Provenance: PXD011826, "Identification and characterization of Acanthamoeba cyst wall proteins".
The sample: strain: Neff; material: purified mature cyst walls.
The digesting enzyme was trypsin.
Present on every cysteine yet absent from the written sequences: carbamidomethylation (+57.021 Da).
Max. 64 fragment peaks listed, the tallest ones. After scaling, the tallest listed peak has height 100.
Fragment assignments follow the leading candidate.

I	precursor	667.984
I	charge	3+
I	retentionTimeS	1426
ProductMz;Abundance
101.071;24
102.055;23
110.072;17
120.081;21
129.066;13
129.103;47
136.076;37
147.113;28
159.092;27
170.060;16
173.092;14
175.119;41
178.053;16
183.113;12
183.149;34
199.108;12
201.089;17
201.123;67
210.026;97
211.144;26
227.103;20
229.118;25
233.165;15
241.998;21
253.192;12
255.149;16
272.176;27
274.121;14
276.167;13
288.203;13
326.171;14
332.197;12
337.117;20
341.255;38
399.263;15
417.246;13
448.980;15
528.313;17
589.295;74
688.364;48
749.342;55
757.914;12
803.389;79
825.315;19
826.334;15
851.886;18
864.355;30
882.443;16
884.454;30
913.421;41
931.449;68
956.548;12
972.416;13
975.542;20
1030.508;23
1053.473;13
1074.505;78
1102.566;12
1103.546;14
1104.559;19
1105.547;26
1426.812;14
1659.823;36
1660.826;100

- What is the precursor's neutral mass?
  2000.930 Da = 3 × (m/z − 1.00728).

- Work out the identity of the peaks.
  175.12 y1 +R, 288.20 y2 +L, 417.25 y3 +E, 589.30 y5 +GD, 688.36 y6 +V, 803.39 y7 +D, 931.45 y8 +Q, 1030.51 y9 +V, 229.12 b2 +EV, 102.06 a1, 201.12 a2, 101.07 immonium Q

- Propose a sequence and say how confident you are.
  EVAEQTGEQVQDVGDELR
How sure: very strong

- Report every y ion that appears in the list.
  y1, y2, y3, y5, y6, y7, y8 and y9.